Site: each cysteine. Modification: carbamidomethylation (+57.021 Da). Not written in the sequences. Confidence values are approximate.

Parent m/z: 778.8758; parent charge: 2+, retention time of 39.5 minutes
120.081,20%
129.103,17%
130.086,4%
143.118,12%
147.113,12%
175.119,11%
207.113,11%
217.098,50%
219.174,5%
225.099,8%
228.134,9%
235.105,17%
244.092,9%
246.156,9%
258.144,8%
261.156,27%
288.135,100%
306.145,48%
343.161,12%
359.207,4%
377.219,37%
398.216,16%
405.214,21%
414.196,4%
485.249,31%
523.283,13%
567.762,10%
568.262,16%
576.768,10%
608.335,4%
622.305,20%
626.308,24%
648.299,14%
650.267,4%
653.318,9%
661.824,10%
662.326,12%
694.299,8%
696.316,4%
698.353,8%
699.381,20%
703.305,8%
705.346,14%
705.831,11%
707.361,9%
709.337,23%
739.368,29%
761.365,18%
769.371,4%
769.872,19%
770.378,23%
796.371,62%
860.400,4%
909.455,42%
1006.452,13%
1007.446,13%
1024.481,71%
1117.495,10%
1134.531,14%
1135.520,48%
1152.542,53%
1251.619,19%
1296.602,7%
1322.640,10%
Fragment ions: 147.11 (y1) | 261.16 (y2) | 398.22 (y3) | 485.25 (y4) | 622.31 (y5) | 709.34 (y6) | 796.37 (y7) | 909.46 (y8) | 1024.48 (y9) | 1152.54 (y10) | 576.77 (y10 2+) | 1251.62 (y11) | 626.31 (y11 2+) | 1322.64 (y12) | 661.82 (y12 2+) | 705.35 (y13 2+) | 235.11 (b2) | 306.15 (b3) | 405.21 (b4) | 648.30 (b6) | 1296.60 (b12) | 705.83 (b13 2+) | 129.10 (y1-H2O) | 130.09 (y1-NH3) | 1007.45 (y9-NH3) | 1134.53 (y10-H2O) | 1135.52 (y10-NH3) | 567.76 (y10-H2O 2+) | 568.26 (y10-NH3 2+) | 653.32 (y12-NH3 2+) | 217.10 (b2-H2O) | 288.14 (b3-H2O) | 207.11 (a2) | 377.22 (a4) | 769.87 (precursor-H2O 2+) | 225.10 (int. SH) | 228.13 (int. VQ) | 244.09 (int. QD) | 258.14 (int. SAV) | 343.16 (int. VQD) | 414.20 (int. AVQD) | 120.08 (imm(F)) | 662.33 (y12 2+ M+1) | 770.38 (precursor-H2O 2+ M+1)
First choice: FSAVQDISSHSHNK, 99%
Modifications: none
Monoisotopic mass: 1555.7379 Da
Precursor error: -0.6 ppm
Intensity explained: 84%
Cleavages seen: 13 of 13
Neutral mass: 1555.737 Da
Order taken from the database: none

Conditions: Organism: Homo sapiens. Sample details: run type: fraction series; strain: HEK293; material: cells; dose: 250 µg peptide; fraction: 06. The proteins were cleaved with trypsin. Note that fragmentation was by HCD.